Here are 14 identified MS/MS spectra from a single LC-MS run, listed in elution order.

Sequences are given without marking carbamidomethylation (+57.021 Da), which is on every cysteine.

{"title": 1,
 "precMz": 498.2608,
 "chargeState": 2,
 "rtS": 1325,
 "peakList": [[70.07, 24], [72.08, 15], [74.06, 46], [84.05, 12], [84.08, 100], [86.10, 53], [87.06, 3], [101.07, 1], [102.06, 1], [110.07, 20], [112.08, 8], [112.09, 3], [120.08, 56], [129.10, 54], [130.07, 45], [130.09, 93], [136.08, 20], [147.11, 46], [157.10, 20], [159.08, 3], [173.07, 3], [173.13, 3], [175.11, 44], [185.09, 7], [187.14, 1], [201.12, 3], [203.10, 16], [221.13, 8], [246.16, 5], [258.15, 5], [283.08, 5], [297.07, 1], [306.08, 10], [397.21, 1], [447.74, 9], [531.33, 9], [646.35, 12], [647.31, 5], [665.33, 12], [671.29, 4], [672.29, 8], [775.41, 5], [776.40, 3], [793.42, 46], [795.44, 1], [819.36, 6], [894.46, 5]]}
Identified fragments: imm V (72.08); a1 (74.06); imm E-H2O (84.05); imm K-NH3 (84.08); imm E (102.06); imm R-NH3 (112.09); imm F (120.08); y1-H2O (129.10); y1-NH3 (130.09); y1 (147.11); a2 (175.11); b2-H2O (185.09); b2 (203.10); y2-H2O (258.15); y6 2+ (397.21); y7 2+ (447.74); y4 (531.33); y5 (646.35); y6-H2O (775.41); y6-NH3 (776.40); y6 (793.42); y7 (894.46)
Likeliest peptide: TTFDRVEK
Confidence in the match: 0.99
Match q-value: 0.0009

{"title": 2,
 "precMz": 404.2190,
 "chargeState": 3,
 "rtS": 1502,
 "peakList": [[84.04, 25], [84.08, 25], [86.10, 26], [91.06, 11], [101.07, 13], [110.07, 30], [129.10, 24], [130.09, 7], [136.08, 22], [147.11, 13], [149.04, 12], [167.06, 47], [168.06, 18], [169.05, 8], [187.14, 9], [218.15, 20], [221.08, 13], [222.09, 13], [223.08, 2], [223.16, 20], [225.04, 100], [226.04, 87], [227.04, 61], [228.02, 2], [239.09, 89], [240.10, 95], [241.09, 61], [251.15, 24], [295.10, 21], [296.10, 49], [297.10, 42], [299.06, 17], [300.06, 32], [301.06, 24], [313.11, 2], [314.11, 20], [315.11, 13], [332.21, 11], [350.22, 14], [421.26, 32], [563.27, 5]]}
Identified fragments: imm E-H2O (84.04); imm K-NH3 (84.08); imm L/I (86.10); imm Q (101.07); imm H (110.07); y1-H2O (129.10); y1-NH3 (130.09); y1 (147.11); y2 (218.15); a2 (223.16); b2 (251.15); b3-H2O (332.21); b3 (350.22); b4 (421.26); y5 (563.27)
Likeliest peptide: HLVAVQTEDAK
Confidence in the match: 0.99
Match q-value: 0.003

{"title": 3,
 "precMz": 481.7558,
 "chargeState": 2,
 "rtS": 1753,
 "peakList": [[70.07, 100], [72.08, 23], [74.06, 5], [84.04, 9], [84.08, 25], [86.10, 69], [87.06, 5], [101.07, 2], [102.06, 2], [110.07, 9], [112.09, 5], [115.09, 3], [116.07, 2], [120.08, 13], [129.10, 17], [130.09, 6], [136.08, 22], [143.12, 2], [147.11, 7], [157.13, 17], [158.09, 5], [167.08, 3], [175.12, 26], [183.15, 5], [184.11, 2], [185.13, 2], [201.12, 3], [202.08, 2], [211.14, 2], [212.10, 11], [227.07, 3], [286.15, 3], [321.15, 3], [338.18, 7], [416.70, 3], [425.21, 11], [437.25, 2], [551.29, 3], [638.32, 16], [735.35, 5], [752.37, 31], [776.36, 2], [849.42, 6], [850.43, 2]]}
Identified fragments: imm P (70.07); imm V (72.08); imm L/I (86.10); imm N (87.06); imm R-NH3 (112.09); imm Y (136.08); y1-NH3 (158.09); y1 (175.12); a2 (183.15); int(PN-CO) (184.11); int(NS) (202.08); b2 (211.14); int(PN) (212.10); y2-NH3 (321.15); y2 (338.18); y7-NH3 2+ (416.70); y7 2+ (425.21); y3 (437.25); y4 (551.29); y5 (638.32); y6-NH3 (735.35); y6 (752.37); y7 (849.42)
Likeliest peptide: LPNSNVYR
Confidence in the match: 0.99
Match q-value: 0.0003

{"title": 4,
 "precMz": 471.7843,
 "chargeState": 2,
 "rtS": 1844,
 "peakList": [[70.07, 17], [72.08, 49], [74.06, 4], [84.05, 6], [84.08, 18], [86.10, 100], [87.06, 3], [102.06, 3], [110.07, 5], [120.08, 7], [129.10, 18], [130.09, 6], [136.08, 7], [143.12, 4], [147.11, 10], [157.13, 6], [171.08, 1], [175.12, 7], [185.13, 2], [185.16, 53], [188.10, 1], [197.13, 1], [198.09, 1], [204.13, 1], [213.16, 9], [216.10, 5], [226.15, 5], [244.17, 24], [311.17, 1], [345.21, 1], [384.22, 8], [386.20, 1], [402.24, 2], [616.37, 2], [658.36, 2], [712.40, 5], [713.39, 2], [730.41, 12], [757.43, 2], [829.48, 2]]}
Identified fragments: imm P (70.07); imm V (72.08); imm T (74.06); imm K-NH3 (84.08); imm L/I (86.10); imm N (87.06); y1-H2O (129.10); y1-NH3 (130.09); y1 (147.11); a2 (185.16); int(NT-CO) (188.10); int(NT-H2O) (198.09); b2 (213.16); int(NT) (216.10); y2-H2O (226.15); y2 (244.17); y3 (345.21); y4-H2O (384.22); int(NTLG) (386.20); y4 (402.24); y6 (616.37); y7-H2O (712.40); y7 (730.41); y8 (829.48)
Likeliest peptide: LVNTLGTPK
Confidence in the match: 0.99
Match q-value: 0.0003

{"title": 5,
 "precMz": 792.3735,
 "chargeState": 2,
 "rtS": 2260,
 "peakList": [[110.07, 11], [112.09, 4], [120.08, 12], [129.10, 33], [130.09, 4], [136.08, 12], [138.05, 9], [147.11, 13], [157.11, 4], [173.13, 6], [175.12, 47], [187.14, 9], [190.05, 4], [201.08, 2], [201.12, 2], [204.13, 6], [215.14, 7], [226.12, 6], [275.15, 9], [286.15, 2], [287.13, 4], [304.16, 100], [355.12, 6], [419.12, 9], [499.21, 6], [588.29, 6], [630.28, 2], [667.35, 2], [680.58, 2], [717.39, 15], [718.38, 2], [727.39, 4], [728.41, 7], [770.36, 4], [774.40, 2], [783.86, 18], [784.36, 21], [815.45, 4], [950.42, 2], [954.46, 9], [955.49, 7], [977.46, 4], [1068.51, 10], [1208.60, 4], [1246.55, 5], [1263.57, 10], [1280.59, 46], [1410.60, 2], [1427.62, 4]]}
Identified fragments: imm R-NH3 (112.09); imm F (120.08); imm Y (136.08); y1-H2O (157.11); int(TV-CO) (173.13); y1 (175.12); int(TV) (201.12); y2-H2O (286.15); y2-NH3 (287.13); y2 (304.16); y4-NH3 (499.21); y5 (630.28); b5 (667.35); p-NH3 2+ (783.86); p-NH3 2+ isotope (784.36); b8 (954.46); b9 (1068.51); b11 (1280.59); y12-NH3 (1410.60)
Likeliest peptide: RYFTVTGENPDER
Confidence in the match: 0.99
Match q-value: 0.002
Species: Arabidopsis thaliana

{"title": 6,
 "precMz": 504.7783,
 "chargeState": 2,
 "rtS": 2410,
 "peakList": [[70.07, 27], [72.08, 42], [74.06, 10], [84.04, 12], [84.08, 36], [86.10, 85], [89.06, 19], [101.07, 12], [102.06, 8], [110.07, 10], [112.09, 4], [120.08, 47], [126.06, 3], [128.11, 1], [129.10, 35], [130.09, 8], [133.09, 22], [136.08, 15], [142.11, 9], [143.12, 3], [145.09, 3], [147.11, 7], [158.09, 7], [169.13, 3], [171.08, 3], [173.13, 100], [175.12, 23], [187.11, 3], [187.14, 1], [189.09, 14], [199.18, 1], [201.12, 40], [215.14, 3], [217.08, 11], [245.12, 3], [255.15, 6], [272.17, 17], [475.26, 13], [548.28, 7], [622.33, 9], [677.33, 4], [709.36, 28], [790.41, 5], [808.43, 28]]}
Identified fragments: imm V (72.08); a1 (74.06); imm R-NH3 (112.09); imm F (120.08); y1-NH3 (158.09); a2 (173.13); y1 (175.12); int(VS) (187.11); b2 (201.12); y2-NH3 (245.12); y5 (475.26); y6 (622.33); y7 (709.36); y8 (808.43)
Likeliest peptide: TVVSFGGVSR
Confidence in the match: 0.99
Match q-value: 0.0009

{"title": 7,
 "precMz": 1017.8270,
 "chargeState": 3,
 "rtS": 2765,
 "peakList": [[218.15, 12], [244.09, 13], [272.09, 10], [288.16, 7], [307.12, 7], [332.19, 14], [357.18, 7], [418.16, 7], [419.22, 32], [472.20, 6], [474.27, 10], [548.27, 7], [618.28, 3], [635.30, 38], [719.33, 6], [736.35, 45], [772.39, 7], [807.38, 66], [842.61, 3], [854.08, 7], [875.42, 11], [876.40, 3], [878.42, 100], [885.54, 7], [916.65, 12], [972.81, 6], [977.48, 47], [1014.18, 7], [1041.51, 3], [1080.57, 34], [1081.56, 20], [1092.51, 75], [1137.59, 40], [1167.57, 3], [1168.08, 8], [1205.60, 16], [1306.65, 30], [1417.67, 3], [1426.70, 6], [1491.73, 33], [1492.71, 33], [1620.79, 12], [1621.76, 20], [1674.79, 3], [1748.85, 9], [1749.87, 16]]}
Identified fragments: y2 (218.15); int(DQ) (244.09); b3 (288.16); y3 (332.19); b4-H2O (357.18); int(SSDQ) (418.16); y4 (419.22); b5-H2O (472.20); y5 (548.27); b6 (618.28); y6 (635.30); y7 (736.35); y8 (807.38); y9 (878.42); y10 (977.48); y11 (1092.51); y12 (1205.60); y13 (1306.65); b28 2+ (1417.67); y15 (1491.73)
Likeliest peptide: SISSDQTTANANIKEGQTIDVAATSESNAK
Confidence in the match: 0.99
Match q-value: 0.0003

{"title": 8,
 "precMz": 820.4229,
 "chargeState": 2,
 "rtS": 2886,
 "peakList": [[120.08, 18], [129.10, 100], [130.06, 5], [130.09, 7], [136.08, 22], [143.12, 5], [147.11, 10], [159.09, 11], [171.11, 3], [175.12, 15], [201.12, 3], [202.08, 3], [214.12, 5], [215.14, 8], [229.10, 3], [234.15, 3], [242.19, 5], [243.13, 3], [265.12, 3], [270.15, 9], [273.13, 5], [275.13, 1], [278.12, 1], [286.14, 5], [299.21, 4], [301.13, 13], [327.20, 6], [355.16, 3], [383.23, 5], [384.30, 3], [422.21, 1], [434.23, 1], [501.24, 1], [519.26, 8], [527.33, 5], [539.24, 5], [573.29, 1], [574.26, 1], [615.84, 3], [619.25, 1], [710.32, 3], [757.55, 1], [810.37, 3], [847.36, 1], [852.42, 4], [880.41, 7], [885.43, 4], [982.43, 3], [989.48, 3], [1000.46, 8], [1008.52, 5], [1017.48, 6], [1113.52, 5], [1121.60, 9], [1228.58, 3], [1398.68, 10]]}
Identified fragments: imm Y (136.08); y2-H2O (201.12); b2 (242.19); int(GLD) (286.14); b3 (299.21); y4-H2O (501.24); y4 (519.26); b5 (527.33); int(HHYT) (539.24); y8 (885.43); y9-H2O (982.43); y9 (1000.46); y10 (1113.52); b11 (1121.60); y11 (1228.58); y13 (1398.68)
Likeliest peptide: LKGLDIDTAGHHYTV
Confidence in the match: 0.99
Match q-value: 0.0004

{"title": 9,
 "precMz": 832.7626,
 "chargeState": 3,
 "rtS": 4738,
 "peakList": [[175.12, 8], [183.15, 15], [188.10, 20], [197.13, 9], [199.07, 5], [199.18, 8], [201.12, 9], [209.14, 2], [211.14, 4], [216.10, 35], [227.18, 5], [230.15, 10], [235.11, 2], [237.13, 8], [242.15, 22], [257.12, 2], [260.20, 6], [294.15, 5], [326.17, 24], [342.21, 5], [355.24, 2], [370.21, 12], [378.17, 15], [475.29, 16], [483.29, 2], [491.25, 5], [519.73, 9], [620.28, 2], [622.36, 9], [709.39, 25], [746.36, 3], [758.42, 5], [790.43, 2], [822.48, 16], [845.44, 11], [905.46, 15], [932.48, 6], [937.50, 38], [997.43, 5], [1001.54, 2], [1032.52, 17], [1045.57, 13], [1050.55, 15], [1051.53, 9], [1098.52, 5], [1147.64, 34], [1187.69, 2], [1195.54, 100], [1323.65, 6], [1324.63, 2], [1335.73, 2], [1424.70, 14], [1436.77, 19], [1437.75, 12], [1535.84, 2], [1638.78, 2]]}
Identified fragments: a2 (188.10); b2-NH3 (199.07); b2 (216.10); y2 (260.20); int(GVH) (294.15); int(PID) (326.17); y4 (475.29); y5 (622.36); y6 (709.39); y7 (822.48); y8 (937.50); y10 (1147.64); y13 (1436.77); y14 (1535.84)
Likeliest peptide: NTGTFFGVHVTSTPIDLSFSQIK
Confidence in the match: 0.99
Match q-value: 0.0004

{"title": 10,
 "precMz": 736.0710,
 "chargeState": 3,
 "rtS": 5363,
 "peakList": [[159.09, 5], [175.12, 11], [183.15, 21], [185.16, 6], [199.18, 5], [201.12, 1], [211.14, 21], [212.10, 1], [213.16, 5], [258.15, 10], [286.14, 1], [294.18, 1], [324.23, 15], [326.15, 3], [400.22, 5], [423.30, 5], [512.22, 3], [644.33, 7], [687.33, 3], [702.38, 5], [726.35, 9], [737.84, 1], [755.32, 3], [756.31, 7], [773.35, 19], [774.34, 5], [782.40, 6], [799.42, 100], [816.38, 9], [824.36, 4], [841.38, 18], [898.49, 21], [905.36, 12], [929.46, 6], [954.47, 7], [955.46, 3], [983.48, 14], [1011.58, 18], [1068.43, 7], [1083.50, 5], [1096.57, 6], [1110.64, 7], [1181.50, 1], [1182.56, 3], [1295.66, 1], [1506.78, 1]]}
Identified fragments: imm W (159.09); y1 (175.12); int(PL-CO) (183.15); int(LV-CO) (185.16); int(PL) (211.14); int(PN) (212.10); int(LV) (213.16); int(PLL) (324.23); int(PNN) (326.15); y6 2+ (400.22); int(PLLV) (423.30); b8-H2O (755.32); b8-NH3 (756.31); b8 (773.35); y6-NH3 (782.40); y6 (799.42); y7 (898.49); b10 (983.48); y8 (1011.58); b11 (1096.57); y9 (1110.64)
Likeliest peptide: SGSQVENAPLLVLVPNNWLR
Confidence in the match: 0.90
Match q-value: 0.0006

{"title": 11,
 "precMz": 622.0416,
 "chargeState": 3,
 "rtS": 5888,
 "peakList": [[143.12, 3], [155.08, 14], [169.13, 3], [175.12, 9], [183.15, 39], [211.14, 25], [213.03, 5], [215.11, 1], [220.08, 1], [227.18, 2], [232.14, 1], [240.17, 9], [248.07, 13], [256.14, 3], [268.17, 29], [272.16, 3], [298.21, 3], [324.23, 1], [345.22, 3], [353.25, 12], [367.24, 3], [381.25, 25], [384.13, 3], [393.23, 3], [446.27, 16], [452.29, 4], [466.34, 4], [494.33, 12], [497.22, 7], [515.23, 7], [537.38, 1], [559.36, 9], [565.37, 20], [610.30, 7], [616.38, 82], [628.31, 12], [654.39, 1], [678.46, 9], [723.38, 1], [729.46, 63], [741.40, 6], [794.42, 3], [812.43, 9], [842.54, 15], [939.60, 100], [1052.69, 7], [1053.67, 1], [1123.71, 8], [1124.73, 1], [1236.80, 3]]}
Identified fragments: int(PG) (155.08); y1 (175.12); int(LP-CO) (183.15); int(LP) (211.14); y2-NH3 (215.11); a2 (220.08); int(II) (227.18); y2 (232.14); b2 (248.07); int(PGI) (268.17); int(GIT) (272.16); int(ILA) (298.21); int(LPI) (324.23); y3 (345.22); int(PGII) (381.25); b4-H2O (384.13); y4 (446.27); int(PGIIL) (494.33); b5-H2O (497.22); b5 (515.23); y5 (559.36); int(PGIILA) (565.37); b6-H2O (610.30); y6 (616.38); b6 (628.31); b7-H2O (723.38); y7 (729.46); b7 (741.40); b8-H2O (794.42); b8 (812.43); y8 (842.54); y9 (939.60); y10 (1052.69); y11 (1123.71); y12 (1236.80)
Likeliest peptide: SCPGIILALPILGITIGR
Confidence in the match: 0.99
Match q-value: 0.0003

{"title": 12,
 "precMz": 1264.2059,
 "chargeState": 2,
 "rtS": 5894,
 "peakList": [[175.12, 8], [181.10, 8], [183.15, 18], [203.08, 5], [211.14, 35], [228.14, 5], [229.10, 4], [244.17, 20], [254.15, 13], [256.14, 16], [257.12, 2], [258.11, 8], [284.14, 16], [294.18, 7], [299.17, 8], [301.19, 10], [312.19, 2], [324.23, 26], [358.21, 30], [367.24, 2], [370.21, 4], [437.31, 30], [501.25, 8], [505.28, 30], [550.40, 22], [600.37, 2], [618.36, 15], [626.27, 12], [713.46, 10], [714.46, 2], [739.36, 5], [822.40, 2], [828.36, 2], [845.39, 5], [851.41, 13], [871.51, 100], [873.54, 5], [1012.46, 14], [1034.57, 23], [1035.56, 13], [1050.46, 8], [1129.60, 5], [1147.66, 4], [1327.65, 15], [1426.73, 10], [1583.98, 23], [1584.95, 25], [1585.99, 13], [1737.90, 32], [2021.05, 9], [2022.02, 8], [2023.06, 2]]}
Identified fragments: b2 (203.08); int(GVP) (254.15); int(NAA) (257.12); int(ALN) (299.17); y3 (301.19); int(PII) (324.23); y4 (358.21); int(GVPI) (367.24); int(ALNA) (370.21); int(PIIL) (437.31); b5 (501.25); y5 (505.28); int(PIILL) (550.40); y6 (618.36); int(PIILLY) (713.46); b9-NH3 (828.36); b9 (845.39); y9 (871.51); y10 (1034.57); y11 (1147.66); y15 (1583.98)
Likeliest peptide: MALNAASEGVPIILLYPGVIFGPGK
Confidence in the match: 0.90
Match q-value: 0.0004

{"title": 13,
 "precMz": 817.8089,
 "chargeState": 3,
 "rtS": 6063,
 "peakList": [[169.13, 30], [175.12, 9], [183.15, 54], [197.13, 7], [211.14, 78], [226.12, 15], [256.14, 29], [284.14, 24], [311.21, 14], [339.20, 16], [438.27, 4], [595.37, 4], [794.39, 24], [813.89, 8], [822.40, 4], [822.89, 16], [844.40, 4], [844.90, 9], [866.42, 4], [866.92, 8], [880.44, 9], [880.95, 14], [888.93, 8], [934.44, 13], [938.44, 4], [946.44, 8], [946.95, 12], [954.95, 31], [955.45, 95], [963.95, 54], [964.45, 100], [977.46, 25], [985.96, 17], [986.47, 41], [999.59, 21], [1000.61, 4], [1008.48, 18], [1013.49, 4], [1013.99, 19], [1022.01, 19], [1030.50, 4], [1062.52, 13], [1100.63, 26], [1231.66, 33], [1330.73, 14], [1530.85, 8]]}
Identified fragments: y1 (175.12); y5 (595.37); y9 (999.59); y10 (1100.63); y11 (1231.66); y12 (1330.73); y14 (1530.85)
Likeliest peptide: VVPAGLVSVVSLVMTGAYLHGLIR
Confidence in the match: 0.90
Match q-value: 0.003

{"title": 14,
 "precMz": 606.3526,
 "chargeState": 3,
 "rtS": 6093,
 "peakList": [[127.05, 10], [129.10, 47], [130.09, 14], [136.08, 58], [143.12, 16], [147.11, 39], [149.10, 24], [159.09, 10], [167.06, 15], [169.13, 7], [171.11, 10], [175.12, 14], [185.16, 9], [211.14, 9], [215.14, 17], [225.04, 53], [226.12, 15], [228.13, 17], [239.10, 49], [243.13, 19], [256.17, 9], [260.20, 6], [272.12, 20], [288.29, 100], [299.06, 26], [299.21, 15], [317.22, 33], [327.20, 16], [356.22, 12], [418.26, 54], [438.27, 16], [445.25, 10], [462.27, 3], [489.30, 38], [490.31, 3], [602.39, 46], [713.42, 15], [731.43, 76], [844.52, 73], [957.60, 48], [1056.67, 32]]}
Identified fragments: y1-H2O (129.10); y1-NH3 (130.09); imm Y (136.08); int(GL-CO) (143.12); y1 (147.11); int(GL) (171.11); int(LE-CO) (215.14); int(GLG) (228.13); int(LE) (243.13); int(GVV) (256.17); y2 (260.20); b3 (272.12); y3-H2O (299.21); y3 (317.22); int(GLGV) (327.20); int(LLE) (356.22); y4 (418.26); y5 (489.30); y6 (602.39); y7-H2O (713.42); y7 (731.43); y8 (844.52); y9 (957.60); y10 (1056.67)
Likeliest peptide: GDVYGLGVVLLELATGLK
Confidence in the match: 0.99
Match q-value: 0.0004

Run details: The sample is from Arabidopsis thaliana. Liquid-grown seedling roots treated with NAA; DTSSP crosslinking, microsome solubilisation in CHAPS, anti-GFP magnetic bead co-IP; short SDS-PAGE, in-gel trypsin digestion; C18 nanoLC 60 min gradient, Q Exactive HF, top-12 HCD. Sample conditions: strain: Col-0; material: roots; treatment: naphthyl acetic acid; dose: 5 µM; time: 3 days after treatment (17 days growth); medium: 0.3x Murashige and Skoog, 1% sucrose, liquid; extract: anti-GFP co-immunoprecipitation of crosslinked microsomes. Digestion protease: trypsin.